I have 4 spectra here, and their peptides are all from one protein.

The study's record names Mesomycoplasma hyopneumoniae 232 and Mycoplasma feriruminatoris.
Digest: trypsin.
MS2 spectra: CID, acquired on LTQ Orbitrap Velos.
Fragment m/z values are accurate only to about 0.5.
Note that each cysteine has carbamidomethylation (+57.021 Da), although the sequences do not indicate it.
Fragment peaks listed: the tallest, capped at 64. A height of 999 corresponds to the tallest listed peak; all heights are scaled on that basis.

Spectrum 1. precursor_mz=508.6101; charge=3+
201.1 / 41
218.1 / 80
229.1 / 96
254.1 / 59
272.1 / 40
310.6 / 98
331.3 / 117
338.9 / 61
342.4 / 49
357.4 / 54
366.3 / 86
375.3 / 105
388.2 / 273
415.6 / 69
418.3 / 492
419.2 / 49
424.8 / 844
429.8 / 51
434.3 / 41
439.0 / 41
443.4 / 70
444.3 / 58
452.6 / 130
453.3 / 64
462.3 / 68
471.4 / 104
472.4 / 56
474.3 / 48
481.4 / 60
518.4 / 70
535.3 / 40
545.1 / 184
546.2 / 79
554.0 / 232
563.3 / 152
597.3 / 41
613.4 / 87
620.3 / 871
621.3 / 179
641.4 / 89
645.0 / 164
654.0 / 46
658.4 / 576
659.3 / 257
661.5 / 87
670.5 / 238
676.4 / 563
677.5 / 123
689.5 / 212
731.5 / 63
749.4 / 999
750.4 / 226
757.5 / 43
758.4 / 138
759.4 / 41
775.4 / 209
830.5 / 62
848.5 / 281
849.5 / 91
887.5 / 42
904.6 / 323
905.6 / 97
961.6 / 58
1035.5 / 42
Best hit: ALNYTIVEMASLAK - 99%
Fragment ions:
- y2, 218.1
- y3, 331.3
- y4, 418.3
- y6, 620.3
- y6++, 310.6
- y7, 749.4
- y7++, 375.3
- y8, 848.5
- y8++, 424.8
- y9, 961.6
- y9++, 481.4
- y11++, 613.4
- y12++, 670.5
- b4, 462.3
- b5, 563.3
- b6, 676.4
- b7, 775.4
- b7++, 388.2
- b8, 904.6
- b9, 1035.5
- b9++, 518.4
- b10++, 554.0
- b11++, 597.3
- b12++, 654.0
- b13++, 689.5
- y2-NH3, 201.1
- y5-H2O, 471.4
- y7-H2O++, 366.3
- y8-H2O, 830.5
- y12-H2O++, 661.5
- b6-H2O, 658.4
- b7-H2O, 757.5
- b7-NH3, 758.4
- b8-NH3, 887.5
- b12-H2O++, 645.0
- a4, 434.3
- a5, 535.3
- y4 isotope, 419.2
- y6 isotope, 621.3
- b6 isotope, 677.5
- y7 isotope, 750.4
- b7-NH3 isotope, 759.4
- y8 isotope, 849.5
- b8 isotope, 905.6

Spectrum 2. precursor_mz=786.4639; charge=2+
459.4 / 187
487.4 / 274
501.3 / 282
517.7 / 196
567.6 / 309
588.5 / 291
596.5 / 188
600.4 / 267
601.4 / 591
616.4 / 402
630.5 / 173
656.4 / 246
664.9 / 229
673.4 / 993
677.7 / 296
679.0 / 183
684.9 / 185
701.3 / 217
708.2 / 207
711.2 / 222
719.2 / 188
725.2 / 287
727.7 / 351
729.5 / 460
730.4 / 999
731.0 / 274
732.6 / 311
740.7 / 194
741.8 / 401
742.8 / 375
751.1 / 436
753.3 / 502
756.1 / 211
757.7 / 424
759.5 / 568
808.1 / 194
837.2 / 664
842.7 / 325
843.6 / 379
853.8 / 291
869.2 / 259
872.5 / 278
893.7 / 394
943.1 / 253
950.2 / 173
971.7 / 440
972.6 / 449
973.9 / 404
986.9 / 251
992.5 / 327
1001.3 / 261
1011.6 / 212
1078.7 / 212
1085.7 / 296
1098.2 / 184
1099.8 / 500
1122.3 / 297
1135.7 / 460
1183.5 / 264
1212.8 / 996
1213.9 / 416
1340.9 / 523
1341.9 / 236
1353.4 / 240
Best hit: IIFLIELEQLQGR - 99%
Fragment ions:
- y5, 601.4
- y6, 730.4
- y7, 843.6
- y8, 972.6
- y9, 1085.7
- y11++, 673.4
- b4, 487.4
- b6, 729.5
- b7, 842.7
- b8, 971.7
- b9, 1099.8
- b10, 1212.8
- b11, 1340.9
- a4, 459.4
- b10 isotope, 1213.9
- b11 isotope, 1341.9

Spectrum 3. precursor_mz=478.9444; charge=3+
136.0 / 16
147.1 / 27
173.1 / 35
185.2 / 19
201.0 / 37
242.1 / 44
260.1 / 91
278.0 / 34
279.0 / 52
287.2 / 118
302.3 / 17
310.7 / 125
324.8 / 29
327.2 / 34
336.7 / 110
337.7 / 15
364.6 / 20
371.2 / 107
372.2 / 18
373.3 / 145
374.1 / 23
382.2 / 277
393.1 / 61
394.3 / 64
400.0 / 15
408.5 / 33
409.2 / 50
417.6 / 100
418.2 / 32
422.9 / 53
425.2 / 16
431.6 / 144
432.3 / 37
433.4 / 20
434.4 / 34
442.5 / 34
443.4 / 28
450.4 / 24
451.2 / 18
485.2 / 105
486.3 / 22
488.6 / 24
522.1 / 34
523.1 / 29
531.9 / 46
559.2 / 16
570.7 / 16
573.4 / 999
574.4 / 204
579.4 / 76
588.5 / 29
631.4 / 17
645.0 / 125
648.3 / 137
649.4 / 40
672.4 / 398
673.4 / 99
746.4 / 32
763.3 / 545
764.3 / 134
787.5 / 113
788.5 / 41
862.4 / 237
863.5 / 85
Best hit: KLENYDVISLIK - 99%
Fragment ions:
- y1, 147.1
- y2, 260.1
- y5, 573.4
- y5++, 287.2
- y6, 672.4
- y6++, 336.7
- y7, 787.5
- y7++, 394.3
- b3, 371.2
- b4, 485.2
- b5, 648.3
- b5++, 324.8
- b6, 763.3
- b6++, 382.2
- b7, 862.4
- b7++, 431.6
- b9++, 531.9
- y3 or b6-H2O++, 373.3
- b11++ or y11-H2O++, 645.0
- immonium Y, 136.0
- b3 isotope, 372.2
- b4 isotope, 486.3
- y5 isotope, 574.4
- b5 isotope, 649.4
- y6 isotope, 673.4
- b6 isotope, 764.3
- y7 isotope, 788.5
- b7 isotope, 863.5

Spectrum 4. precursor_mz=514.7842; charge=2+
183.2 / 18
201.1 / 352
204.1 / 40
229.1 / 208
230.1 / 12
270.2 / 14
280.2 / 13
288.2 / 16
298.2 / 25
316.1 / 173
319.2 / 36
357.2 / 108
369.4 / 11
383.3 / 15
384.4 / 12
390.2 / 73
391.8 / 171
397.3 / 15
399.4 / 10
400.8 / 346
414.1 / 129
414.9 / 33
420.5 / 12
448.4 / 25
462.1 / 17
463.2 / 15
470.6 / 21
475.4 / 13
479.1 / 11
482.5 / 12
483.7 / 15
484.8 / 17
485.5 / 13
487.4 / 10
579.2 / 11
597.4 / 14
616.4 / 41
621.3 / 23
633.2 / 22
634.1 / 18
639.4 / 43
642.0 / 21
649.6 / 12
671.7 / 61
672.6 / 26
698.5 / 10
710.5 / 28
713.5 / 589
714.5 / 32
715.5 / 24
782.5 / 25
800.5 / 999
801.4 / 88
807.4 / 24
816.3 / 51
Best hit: DISPLLADGK - 99%
Fragment ions:
- y2, 204.1
- y3, 319.2
- y4, 390.2
- y6, 616.4
- y7, 713.5
- y7++, 357.2
- y8, 800.5
- y8++, 400.8
- b2, 229.1
- b3, 316.1
- b6, 639.4
- b7, 710.5
- y8-H2O, 782.5
- y8-H2O++, 391.8
- b3-H2O, 298.2
- b6-H2O, 621.3
- b8-H2O, 807.4
- a2, 201.1
- y7 isotope, 714.5
- y8 isotope, 801.4

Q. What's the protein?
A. Adenine phosphoribosyltransferase (apt, Q601D6, Mesomycoplasma hyopneumoniae).

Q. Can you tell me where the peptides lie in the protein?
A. DISPLLADGK (24-33), ALNYTIVEMASLAK (34-47), IIFLIELEQLQGR (144-156), KLENYDVISLIK (158-169).

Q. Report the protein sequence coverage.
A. 29%, that is 49 of 171 residues.